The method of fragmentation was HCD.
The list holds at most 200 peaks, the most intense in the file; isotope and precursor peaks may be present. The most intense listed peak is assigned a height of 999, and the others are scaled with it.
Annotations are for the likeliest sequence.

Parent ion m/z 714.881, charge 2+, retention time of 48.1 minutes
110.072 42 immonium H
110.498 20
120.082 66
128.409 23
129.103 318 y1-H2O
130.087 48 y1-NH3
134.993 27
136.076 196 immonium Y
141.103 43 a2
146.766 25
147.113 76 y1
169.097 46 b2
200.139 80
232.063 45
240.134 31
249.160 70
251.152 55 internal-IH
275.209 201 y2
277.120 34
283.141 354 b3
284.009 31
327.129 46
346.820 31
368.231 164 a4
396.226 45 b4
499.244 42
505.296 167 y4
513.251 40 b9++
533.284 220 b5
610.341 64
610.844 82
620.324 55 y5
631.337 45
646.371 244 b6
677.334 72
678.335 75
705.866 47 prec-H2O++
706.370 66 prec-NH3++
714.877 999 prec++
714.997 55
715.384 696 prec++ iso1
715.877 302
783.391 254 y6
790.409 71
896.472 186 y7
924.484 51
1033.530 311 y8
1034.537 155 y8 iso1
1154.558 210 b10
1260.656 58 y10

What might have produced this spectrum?
PANIHIYDTEKK
Estimated confidence: 0.99
Competing matches: n/a